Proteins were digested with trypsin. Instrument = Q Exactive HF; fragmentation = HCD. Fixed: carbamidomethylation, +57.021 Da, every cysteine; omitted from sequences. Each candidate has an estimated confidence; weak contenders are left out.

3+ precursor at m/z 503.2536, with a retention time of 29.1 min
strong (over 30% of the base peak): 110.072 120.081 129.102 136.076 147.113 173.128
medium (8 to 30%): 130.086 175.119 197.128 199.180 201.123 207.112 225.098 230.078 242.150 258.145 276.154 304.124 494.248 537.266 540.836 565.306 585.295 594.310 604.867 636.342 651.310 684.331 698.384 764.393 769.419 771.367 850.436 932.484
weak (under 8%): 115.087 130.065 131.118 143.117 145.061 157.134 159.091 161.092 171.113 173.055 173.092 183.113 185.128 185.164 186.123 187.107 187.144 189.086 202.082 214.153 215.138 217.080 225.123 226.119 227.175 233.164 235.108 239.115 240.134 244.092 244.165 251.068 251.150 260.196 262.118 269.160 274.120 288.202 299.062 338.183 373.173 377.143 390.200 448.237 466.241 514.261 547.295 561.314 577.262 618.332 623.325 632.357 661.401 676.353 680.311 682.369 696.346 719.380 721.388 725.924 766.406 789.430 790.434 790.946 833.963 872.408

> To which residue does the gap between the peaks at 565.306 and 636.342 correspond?
The separation is 71.036, consistent with alanine (A) at residue mass 71.037.

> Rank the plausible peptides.
  VGHTGLATSFFNEK (90%)

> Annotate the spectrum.
110.072 is immonium H; 120.081 is immonium F; 129.102 is a2; 130.065 is y2-17^2; 130.086 is y1-17; 147.113 is y1; 242.150 is GLA internal; 258.145 is y2-18; 276.154 is y2; 373.173 is y3-17; 390.200 is y3; 537.266 is y4; 547.295 is b6-18; 565.306 is b6; 618.332 is b7-18; 636.342 is b7; 684.331 is y5; 719.380 is b8-18; 771.367 is y6; 872.408 is y7
Apparently also in the isolation window: TVDNFYALATHEK (3+), giving 201.123 is b2; 514.261 is y4; 577.262 is b5; 585.295 is y5; 698.384 is y6; 769.419 is y7; 932.484 is y8